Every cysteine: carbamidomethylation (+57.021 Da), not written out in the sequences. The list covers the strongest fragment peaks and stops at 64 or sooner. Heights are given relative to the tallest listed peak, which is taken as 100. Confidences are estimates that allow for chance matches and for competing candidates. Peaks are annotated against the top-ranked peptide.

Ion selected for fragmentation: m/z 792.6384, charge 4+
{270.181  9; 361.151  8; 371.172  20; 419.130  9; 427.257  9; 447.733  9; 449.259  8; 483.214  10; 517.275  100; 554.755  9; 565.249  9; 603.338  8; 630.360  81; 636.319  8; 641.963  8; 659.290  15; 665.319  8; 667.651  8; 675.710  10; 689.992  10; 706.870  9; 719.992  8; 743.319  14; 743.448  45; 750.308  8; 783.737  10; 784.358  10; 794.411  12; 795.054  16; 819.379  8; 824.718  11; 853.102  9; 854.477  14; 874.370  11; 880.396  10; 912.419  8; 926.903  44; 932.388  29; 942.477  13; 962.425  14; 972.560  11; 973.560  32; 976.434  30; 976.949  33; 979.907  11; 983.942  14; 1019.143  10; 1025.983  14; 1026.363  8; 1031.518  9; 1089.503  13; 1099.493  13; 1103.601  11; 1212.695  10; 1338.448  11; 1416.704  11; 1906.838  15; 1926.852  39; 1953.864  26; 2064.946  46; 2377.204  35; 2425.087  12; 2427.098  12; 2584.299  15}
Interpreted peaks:
y4 517.28
y5 +L 630.36
y6 +I 743.45
y8 +TQ 972.56
y9 +M 1103.60
b15(2+) 926.90
b16(2+) +V 976.43
b17 +I 2064.95
b20 +MTQ 2425.09
y7-NH3 854.48
b9-H2O 1089.50
int MTQ 361.15
int LPC 371.17
Possible identities:
#1 VKEFCENLSADCRENVIMTQILPCIK - 0.90
Modified residues: only the fixed ones | Elemental formula: C134H223N37O43S4 | Monoisotopic mass: 3166.5283 Da | Intensity explained: 40% | Cleavages seen: 7 of 25 | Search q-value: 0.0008 | Source protein: Serine/threonine-protein phosphatase 2A 65 kDa regulatory subunit A alpha isoform (Ppp2r1a, Q76MZ3) | Protein positions: 306-331 | Protein's organism: Mus musculus | Stretches of unproven order: V1-N15, T19-Q20, P23-K26

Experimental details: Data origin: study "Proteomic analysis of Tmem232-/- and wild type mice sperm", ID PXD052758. Sample source (organism): Mus musculus. The enzyme used for digestion was trypsin. The peptides were measured on timsTOF Pro. Charge deconvolution was applied to those fragments whose charge was readable.